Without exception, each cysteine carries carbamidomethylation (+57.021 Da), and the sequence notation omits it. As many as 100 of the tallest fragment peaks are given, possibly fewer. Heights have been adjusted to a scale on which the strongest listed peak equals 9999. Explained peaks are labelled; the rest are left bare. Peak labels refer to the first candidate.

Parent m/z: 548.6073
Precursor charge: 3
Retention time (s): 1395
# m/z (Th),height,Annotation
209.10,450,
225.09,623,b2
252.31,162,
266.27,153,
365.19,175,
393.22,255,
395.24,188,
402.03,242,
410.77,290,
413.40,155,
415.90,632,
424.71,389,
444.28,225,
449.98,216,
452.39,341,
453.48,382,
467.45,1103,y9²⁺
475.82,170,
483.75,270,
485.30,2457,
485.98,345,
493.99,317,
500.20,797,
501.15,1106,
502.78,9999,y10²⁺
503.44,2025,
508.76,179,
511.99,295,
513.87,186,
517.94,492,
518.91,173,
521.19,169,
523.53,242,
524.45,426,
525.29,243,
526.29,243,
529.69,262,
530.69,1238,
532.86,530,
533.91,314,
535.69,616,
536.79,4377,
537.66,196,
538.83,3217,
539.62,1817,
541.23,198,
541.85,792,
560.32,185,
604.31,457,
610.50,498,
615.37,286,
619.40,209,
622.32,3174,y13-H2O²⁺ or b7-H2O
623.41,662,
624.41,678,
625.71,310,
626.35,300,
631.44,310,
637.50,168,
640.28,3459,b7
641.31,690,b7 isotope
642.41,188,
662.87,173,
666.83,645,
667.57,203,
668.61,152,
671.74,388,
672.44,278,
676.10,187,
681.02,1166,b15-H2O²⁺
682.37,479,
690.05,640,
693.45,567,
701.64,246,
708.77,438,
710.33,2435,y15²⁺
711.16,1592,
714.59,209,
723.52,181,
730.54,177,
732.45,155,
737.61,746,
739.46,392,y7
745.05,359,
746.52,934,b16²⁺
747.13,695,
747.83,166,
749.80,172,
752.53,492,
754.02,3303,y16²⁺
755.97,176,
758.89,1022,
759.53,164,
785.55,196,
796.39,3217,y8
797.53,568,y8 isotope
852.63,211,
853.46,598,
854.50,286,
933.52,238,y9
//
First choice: HSSAAADAHGEGSSLLK(+6.02)
Confidence: near certain, 99%
Mods: a heavy SILAC label on K17; Precursor error: -0.3 ppm; Bonds covered: 7 of 16; Species: Mus musculus; Order not fixed by the main ion series: S3-D7, E11-L16

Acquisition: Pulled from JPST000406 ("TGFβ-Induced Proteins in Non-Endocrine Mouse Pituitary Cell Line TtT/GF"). Derived from Mus musculus. Conditions of this sample: strain: TtT/GF; material: cultured cells; silac mix: vehicle (light) and SB431542 TGFβ receptor I inhibitor (heavy); fraction: fraction 11. The enzyme used for digestion was trypsin. Acquisition instrument: LTQ Orbitrap. Fragments were measured at unit resolution, so match them within 0.5 m/z.